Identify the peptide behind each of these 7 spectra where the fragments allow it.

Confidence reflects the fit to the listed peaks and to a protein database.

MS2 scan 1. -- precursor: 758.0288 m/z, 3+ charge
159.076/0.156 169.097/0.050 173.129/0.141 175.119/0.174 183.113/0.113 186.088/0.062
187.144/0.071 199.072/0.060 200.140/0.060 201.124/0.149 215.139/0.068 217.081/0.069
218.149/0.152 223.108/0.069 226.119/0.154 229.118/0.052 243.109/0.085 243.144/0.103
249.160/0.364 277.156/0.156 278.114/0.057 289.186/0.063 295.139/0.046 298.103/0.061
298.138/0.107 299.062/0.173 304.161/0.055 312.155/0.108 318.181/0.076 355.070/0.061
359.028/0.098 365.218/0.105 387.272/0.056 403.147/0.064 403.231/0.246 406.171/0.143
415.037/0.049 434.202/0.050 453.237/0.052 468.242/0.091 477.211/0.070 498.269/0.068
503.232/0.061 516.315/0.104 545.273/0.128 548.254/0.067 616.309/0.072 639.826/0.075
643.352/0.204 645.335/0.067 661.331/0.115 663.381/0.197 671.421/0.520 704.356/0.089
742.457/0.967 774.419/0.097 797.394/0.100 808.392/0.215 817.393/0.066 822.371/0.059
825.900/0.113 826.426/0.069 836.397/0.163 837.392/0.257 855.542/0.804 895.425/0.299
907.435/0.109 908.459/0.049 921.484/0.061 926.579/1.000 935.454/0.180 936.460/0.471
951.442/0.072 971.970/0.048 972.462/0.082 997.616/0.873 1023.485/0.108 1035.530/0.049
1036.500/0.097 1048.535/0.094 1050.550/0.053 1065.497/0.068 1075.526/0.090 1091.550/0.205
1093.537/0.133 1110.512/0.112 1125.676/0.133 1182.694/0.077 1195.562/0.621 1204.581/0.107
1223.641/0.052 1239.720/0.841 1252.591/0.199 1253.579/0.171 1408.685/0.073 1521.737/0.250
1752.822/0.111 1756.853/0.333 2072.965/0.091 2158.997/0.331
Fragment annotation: y10+ 1195.562; y18+ 2158.997; y7+ 837.392; y2+ 218.149; b2+ 201.124; a2+ 173.129; b11++ 661.331; y14++ 825.900; y3++ 183.113; y15++ 907.435; b3-H2O+ 312.155; y3+ 365.218; y13++ 797.394; y17++ 1036.500; y6-H2O+ 704.356; y8+ 951.442; y14-NH3++ 817.393; y2-H2O+ 200.140; y16++ 971.970
Candidate peptides:
1. LSEEYGVNK(cam)PFNDDELFAK (0.55)
2. LSEE(cam)YGVNKPFNDDELFAK (0.10)
3. other (0.35)

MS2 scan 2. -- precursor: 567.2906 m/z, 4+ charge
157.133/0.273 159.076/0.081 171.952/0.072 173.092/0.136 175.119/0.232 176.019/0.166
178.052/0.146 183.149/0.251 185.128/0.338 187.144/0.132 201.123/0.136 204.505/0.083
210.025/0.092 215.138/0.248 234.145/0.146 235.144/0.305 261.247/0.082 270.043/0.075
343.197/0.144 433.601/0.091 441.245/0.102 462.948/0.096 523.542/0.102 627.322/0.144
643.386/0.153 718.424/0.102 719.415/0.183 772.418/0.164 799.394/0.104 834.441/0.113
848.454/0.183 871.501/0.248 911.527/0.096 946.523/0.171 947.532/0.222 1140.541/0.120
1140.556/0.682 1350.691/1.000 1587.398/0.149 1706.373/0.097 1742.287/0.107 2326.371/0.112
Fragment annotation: y11+ 1350.691; y9+ 1140.556; y1+ 175.119; y10++ 627.322; b4+ 343.197; b2+ 173.092
Candidate peptides:
1. ATVAQIATC(cam)PITGEAHLYH(cam)R (0.10)
2. ATVAQIATC(cam)PITGE(cam)AHLYHR (0.10)
3. ATVAQIATC(cam)PITGEAH(cam)LYHR (0.10)
4. other (0.70)

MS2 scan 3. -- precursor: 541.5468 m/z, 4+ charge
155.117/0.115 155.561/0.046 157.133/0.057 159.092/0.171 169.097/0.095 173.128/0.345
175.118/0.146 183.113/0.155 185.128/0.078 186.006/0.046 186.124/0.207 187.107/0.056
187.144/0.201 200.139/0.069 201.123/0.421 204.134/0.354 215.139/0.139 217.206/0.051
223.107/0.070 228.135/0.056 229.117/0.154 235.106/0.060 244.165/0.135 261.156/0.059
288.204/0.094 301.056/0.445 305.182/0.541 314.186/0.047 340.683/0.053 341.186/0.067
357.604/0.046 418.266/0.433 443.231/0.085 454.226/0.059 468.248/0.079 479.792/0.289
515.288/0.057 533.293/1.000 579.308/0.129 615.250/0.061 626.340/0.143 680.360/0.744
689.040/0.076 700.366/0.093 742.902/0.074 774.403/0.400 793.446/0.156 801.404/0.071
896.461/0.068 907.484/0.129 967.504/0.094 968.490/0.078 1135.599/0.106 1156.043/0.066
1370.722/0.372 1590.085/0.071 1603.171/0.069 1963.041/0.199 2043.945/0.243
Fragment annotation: y5+ 533.293; y6+ 680.360; y3+ 305.182; y4+ 418.266; b2+ 201.123; b12+ 1370.722; y2+ 204.134; a2+ 173.128; y2-H2O+ 186.124; internal IT-CO 187.144; y17+ 1963.041; y7+ 793.446; b2-H2O+ 183.113; internal EV 229.117; internal IT 215.139; b10++ 579.308; y8+ 907.484; y10+ 1135.599; internal AK 200.139; b4-H2O+ 341.186; y5-H2O+ 515.288; y2-NH3+ 187.107; internal NI 228.135; y6++ 340.683
Candidate peptides:
1. VTSAKE(cam)NIKEVNIFDITGK (0.30)
2. VTSAKENIK(cam)EVNIFDITGK (0.20)
3. VTSAK(cam)ENIKEVNIFDITGK (0.15)
4. VTSAKENIKE(cam)VNIFDITGK (0.05)
5. other (0.30)

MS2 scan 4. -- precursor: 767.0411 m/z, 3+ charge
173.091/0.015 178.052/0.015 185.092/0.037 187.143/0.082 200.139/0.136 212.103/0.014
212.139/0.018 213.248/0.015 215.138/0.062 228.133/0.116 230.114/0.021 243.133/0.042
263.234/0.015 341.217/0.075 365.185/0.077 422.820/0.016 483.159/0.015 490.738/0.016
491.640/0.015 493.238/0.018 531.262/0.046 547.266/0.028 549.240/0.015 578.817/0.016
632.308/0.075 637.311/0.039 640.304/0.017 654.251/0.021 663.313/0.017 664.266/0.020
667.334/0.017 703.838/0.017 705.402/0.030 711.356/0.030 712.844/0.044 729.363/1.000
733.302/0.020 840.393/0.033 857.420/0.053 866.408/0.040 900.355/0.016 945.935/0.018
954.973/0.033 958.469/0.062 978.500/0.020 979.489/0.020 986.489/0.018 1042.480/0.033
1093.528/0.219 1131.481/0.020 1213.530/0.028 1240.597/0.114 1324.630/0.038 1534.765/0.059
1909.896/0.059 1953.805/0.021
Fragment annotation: y8+ 729.363; b10+ 1093.528; a2+ 200.139; b2+ 228.133; b11+ 1240.597; y8++ 365.185; b3+ 341.217; y7+ 632.308; y10+ 958.469; y9+ 857.420; y6+ 531.262; b13-H2O++ 712.844; y9-NH3+ 840.393; y11-NH3+ 1042.480; y8-H2O+ 711.356; b6+ 705.402; b10++ 547.266; internal TQ 230.114; b9+ 978.500; internal TQ-H2O 212.103
Candidate peptides:
1. (cam)-GLIVHQGTDDFTTQPTGNAGGR (0.70)
2. other (0.30)

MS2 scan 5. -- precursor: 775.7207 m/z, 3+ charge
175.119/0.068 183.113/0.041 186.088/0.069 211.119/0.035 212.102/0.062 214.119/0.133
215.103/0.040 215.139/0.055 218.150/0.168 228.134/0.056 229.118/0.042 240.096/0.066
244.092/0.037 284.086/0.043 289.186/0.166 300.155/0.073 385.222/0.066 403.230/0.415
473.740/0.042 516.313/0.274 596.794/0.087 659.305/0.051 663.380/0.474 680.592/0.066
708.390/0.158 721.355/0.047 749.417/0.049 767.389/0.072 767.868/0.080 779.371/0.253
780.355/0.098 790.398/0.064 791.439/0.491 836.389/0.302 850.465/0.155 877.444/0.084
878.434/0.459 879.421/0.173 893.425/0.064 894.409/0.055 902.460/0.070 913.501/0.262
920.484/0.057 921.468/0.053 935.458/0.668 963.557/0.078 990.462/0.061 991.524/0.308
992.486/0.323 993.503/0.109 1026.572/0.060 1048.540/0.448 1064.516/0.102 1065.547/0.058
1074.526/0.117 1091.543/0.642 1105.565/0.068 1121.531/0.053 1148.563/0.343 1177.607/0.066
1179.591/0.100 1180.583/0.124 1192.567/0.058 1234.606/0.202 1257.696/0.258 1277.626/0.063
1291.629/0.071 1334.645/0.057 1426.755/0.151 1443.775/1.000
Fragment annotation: no ion series assigned
Candidate peptides: none found

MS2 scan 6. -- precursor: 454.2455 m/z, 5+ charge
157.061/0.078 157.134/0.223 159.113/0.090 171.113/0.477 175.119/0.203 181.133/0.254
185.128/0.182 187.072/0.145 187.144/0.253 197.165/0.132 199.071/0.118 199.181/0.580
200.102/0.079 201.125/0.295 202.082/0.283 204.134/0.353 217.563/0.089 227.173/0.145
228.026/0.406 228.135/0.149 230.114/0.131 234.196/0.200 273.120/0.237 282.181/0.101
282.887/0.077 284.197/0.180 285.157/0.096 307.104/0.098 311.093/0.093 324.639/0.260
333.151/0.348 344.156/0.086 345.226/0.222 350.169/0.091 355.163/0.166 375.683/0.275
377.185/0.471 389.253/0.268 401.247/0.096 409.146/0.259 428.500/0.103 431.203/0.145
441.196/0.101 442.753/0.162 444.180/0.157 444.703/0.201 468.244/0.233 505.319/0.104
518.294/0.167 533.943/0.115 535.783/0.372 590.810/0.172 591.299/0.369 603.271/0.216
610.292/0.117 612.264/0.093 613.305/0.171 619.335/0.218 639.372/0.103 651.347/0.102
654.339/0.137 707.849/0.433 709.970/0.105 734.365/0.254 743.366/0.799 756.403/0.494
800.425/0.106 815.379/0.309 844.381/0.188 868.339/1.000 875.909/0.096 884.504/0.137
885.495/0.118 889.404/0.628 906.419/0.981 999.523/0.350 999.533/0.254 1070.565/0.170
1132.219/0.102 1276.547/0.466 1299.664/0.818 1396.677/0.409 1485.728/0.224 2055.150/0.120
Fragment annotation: y12+ 1299.664; y14++ 743.366; y7+ 756.403; b2+ 171.113; y13++ 707.849; y13-H2O+ 1396.677; y10++ 535.783; y11-NH3++ 591.299; y9+ 999.523; y14-H2O++ 734.365; internal NSA 273.120; y14+ 1485.728; y6+ 619.335; b3+ 284.197; y11-H2O++ 590.810; y10+ 1070.565; y8++ 442.753; y8+ 884.504
Candidate peptides:
1. GLLINSAIADTQAN(deam)KHSEGAKK (0.90)

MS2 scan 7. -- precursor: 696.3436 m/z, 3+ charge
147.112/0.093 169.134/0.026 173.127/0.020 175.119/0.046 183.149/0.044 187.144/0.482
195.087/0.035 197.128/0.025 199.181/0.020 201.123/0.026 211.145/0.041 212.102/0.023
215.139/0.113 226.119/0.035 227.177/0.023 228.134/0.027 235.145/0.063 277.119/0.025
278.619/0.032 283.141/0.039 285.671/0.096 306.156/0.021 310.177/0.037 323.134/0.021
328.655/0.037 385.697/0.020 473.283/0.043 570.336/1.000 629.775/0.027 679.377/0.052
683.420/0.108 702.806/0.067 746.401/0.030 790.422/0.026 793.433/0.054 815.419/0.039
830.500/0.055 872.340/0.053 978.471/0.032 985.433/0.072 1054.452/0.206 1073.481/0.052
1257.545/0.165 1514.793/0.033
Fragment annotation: no ion series assigned
Candidate peptides: not identified

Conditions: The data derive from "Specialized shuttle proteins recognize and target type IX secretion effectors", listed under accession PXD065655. Sample from Flavobacterium johnsoniae. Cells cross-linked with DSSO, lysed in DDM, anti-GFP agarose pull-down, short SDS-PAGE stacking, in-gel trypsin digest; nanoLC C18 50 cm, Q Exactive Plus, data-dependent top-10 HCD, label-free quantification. The peptides come from proteins digested with trypsin. Source instrument: Q Exactive Plus. Charge deconvolution was applied to those fragments whose charge was readable.